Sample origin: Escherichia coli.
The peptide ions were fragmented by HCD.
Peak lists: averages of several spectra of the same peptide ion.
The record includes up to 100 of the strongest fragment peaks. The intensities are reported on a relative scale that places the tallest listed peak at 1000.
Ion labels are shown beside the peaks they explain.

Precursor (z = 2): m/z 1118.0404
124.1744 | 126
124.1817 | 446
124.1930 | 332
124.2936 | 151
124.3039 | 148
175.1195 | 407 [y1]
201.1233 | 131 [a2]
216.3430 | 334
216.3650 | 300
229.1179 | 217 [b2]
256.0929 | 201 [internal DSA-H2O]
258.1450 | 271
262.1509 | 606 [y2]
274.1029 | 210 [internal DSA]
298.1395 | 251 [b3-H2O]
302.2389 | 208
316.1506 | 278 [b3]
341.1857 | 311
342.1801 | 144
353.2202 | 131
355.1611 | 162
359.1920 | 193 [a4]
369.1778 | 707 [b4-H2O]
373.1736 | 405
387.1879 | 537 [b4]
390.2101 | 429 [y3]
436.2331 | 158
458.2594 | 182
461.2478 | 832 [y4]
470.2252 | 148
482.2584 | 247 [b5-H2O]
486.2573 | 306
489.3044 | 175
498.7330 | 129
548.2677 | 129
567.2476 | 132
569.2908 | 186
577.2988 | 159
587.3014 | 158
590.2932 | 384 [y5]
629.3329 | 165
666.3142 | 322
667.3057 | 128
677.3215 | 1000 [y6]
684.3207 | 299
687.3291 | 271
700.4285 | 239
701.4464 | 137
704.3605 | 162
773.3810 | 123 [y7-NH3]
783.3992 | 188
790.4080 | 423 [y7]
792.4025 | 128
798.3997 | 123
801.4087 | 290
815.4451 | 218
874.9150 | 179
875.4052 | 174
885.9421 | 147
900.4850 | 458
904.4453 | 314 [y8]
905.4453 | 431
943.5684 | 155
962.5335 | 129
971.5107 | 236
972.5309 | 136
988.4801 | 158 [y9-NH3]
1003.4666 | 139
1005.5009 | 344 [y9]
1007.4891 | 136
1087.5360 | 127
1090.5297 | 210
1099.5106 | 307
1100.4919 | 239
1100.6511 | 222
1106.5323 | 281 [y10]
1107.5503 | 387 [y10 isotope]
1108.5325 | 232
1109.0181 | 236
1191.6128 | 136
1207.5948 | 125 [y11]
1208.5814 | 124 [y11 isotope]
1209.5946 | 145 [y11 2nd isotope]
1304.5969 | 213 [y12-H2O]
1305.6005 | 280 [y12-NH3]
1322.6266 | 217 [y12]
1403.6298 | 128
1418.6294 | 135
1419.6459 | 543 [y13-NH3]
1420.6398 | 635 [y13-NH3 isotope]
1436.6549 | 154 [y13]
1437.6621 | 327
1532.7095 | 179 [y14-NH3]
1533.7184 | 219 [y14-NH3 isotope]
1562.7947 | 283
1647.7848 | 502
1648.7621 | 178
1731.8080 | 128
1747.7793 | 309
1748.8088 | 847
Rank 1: LDSAIAN[Deamidated]LNN[Deamidated]TTTNLSEAQSR, probability 0.45; else LDSAIANLN[Deamidated]N[Deamidated]TTTNLSEAQSR, probability 0.40; else LDSAIAN[Deamidated]LNNTTTN[Deamidated]LSEAQSR, probability 0.05
Same sequence; the site is what is uncertain.